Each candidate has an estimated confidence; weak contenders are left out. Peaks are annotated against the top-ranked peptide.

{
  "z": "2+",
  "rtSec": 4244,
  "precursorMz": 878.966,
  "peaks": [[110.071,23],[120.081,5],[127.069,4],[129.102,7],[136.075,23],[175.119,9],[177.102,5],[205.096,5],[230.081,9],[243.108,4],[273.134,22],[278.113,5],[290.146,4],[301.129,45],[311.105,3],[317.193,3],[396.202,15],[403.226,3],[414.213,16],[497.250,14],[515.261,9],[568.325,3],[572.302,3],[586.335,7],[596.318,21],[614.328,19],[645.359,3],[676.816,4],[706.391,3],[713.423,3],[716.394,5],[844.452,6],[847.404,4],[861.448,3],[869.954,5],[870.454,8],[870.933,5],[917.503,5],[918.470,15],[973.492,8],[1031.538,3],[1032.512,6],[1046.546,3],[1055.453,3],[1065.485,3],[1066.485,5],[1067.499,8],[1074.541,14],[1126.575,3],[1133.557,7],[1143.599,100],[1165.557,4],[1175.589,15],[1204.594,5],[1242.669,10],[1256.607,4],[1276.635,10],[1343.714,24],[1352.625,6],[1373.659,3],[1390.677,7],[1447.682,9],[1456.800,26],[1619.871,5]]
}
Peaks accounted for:
y1: 175.12
y3: 317.19
y9: 917.50
y10: 1046.55
y11: 1143.60
y11++: 572.30
y12: 1242.67
y13: 1343.71
y14: 1456.80
y15: 1619.87
b2: 301.13
b3: 414.21
b4: 515.26
b5: 614.33
y11-NH3: 1126.58
b3-H2O: 396.20
b4-H2O: 497.25
b5-H2O: 596.32
a2: 273.13
a5: 586.34
precursor-H2O++: 869.95
precursor-NH3++: 870.45
Imm-H: 110.07
Imm-Y: 136.08
Proposed sequence: HYITVPEGSTILEAAR (99%)
Molecular formula: C78H125N21O25; Monoisotopic mass: 1755.9155 Da; Intensity explained: 65%; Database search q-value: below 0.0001

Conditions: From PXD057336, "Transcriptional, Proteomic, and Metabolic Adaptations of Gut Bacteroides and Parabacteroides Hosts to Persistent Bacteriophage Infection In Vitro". Proteins were digested with trypsin. Acquisition: HCD on Orbitrap Exploris 480.